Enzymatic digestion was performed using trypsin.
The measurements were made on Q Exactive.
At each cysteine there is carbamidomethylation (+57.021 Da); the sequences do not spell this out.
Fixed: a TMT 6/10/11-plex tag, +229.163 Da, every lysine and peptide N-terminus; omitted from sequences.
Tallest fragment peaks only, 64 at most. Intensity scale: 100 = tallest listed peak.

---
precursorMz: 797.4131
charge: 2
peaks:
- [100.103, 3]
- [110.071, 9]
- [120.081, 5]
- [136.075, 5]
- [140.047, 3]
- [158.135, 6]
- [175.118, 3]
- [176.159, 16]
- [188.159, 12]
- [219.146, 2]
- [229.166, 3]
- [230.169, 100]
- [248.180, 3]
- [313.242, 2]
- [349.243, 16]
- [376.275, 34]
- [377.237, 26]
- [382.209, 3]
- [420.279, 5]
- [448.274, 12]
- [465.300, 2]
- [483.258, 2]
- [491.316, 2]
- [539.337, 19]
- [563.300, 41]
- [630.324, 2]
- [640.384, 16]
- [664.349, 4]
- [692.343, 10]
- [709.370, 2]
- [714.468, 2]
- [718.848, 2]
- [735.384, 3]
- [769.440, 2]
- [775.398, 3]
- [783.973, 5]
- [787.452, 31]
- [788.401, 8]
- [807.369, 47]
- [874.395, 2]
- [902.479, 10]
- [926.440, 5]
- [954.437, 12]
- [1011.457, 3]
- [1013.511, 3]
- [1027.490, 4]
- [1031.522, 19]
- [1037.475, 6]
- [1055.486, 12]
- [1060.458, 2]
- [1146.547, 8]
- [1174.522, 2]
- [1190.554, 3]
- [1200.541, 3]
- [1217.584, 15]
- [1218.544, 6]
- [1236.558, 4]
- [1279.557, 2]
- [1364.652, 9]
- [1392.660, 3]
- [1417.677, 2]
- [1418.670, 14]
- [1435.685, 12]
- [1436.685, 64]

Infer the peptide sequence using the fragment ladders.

Neutral precursor mass: 1592.812 Da, from m/z 797.4131 at charge 2+.

Start at 19.018 (water plus a proton) and follow the y series from the C-terminus:
y1 376.275: +357.257 = K(+229.16)
y2 539.337: +163.062 = Y
y3 640.384: +101.047 = T
y4 787.452: +147.068 = F
y5 902.479: +115.027 = D
y6 1031.522: +129.043 = E
y7 1146.547: +115.025 = D
y8 1217.584: +71.037 = A
The whole peptide (MH+) lies 376.23 above the last y ion, matching F with the terminal +229.16

b series | from N-terminus | start H+ (1.007):
b1 377.237: +376.230 = F with the terminal +229.16
b2 448.274: +71.037 = A
b3 563.300: +115.026 = D
b4 692.343: +129.043 = E
b5 807.369: +115.026 = D
b6 954.437: +147.068 = F
b7 1055.486: +101.049 = T
b8 1218.544: +163.058 = Y
The gap from the last b ion to the whole peptide (MH+, less water) is 357.26, which corresponds to K(+229.16)

Peptide match FADEDFTYK; calc. mass 1592.813 Da.

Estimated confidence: high
Annotation: 120.081 [F immonium]; 136.075 [Y immonium]; 230.169 [intact tag]; 349.243 [a1]; 376.275 [y1]; 377.237 [b1]; 420.279 [a2]; 448.274 [b2]; 539.337 [y2]; 563.300 [b3]; 640.384 [y3]; 664.349 [a4]; 692.343 [b4]; 769.440 [y4-H2O]; 787.452 [y4]; 788.401 [prec-H2O^2]; 807.369 [b5]; 902.479 [y5]; 926.440 [a6]; 954.437 [b6]; 1013.511 [y6-H2O]; 1027.490 [a7]; 1031.522 [y6]; 1037.475 [b7-H2O]; 1055.486 [b7]; 1146.547 [y7]; 1190.554 [a8]; 1200.541 [b8-H2O]; 1217.584 [y8]; 1218.544 [b8]